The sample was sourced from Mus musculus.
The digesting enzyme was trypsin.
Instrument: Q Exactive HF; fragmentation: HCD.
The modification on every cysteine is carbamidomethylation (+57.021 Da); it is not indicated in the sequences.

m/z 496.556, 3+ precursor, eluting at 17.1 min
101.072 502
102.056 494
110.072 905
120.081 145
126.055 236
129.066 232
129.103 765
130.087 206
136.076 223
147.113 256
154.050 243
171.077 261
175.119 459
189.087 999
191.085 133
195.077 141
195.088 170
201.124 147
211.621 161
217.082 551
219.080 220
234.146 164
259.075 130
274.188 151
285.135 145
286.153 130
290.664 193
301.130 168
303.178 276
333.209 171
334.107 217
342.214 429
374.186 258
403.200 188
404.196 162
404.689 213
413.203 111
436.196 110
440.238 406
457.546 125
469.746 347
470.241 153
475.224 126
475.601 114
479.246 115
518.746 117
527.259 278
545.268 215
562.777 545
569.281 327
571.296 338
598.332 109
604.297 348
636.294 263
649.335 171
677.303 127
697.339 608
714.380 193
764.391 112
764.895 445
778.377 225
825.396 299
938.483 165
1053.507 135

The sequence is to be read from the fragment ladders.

Neutral mass 1486.646 Da (precursor m/z 496.556, 3+).

The y series goes from the C-terminus, and its starting value is water plus a proton (19.018):
y1 175.119: +156.101 = R
y2 303.178: +128.059 = Q
y3 440.238: +137.060 = H
y4 569.281: +129.043 = E
y5 697.339: +128.058 = Q
y6 825.396: +128.057 = Q
y7 938.483: +113.087 = L/I
y8 1053.507: +115.024 = D
Mass difference, last y ion to MH+: 434.15 = residues not identified by this step

What the steps support is [434.15]DLQQEHQR; they leave the rest open. Leu and Ile weigh the same, so both are written L.

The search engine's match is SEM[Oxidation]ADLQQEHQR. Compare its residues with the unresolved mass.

434.15: SEM[Oxidation]A, 434.147 by calculation
Its calculated mass is 1486.647 Da, and the precursor gives 1486.646.

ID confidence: confident, 99%
Peaks accounted for: 101.072: imm Q, 102.056: imm E, 110.072: imm H, 175.119: y1, 189.087: a2, 191.085: internal M[Oxidation]A-28, 217.082: b2, 219.080: internal M[Oxidation]A, 286.153: y2-17, 303.178: y2, 334.107: internal M[Oxidation]AD, 404.196: y6-18(2+), 404.689: y6-17(2+), 413.203: y6(2+), 440.238: y3, 469.746: y7(2+), 475.224: prec-64(3+), 518.746: y8-17(2+), 527.259: y8(2+), 562.777: y9(2+), 569.281: y4, 604.297: y10-64(2+), 636.294: y10(2+), 697.339: y5, 825.396: y6, 938.483: y7, 1053.507: y8